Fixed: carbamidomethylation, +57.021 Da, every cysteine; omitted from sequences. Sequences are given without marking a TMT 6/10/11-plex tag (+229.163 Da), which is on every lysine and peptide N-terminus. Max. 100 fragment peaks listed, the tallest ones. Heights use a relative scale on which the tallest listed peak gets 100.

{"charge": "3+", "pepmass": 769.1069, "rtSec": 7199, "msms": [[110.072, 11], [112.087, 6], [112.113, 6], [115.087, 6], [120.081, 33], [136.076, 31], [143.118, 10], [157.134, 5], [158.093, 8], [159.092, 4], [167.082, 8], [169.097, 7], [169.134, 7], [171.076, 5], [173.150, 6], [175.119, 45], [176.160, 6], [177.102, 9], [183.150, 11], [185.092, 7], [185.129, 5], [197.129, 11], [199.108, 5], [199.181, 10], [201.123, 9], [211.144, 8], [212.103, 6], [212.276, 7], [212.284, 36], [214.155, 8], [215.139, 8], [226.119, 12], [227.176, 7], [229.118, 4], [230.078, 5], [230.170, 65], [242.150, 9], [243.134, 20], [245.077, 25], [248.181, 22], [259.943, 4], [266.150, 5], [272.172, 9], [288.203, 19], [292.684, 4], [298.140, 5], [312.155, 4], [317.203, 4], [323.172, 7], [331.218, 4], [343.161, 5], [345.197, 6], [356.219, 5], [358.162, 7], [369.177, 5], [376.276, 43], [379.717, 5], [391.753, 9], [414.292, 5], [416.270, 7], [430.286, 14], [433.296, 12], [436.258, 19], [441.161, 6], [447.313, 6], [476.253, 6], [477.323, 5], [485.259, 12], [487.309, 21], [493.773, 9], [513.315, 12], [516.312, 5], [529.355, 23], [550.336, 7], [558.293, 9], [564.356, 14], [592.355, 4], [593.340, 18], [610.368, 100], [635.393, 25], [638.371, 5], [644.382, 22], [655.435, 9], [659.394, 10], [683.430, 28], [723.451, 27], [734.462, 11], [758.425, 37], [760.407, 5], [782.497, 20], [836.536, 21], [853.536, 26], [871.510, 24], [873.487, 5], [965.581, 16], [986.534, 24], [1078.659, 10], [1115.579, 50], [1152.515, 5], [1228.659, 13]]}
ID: SVAPVVAPSVGTNYVASTK
Confidence in the match: near certain
Modifications: only the fixed ones
Chemical formula: C98[13C]8H175N23[15N]2O31
Precursor neutral mass: 2304.299 Da
Fragment matches: y1 +K = 376.276; y2 +T = 477.323; y3 +S = 564.356; y4 +A = 635.393; y5 +V = 734.462; b1 +S = 317.203; b2 +V = 416.270; b3 +A = 487.309; b5 +PV = 683.430; b6 +V = 782.497; b7 +A = 853.536; a5 = 655.435; imm. Y = 136.076; intact tag = 230.170

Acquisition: The origin of the sample is Synechococcus elongatus PCC 7942 = FACHB-805. Conditions of this sample: strain: PCC 7942. The protease here was trypsin. The experiment used Q Exactive HF as its mass spectrometer.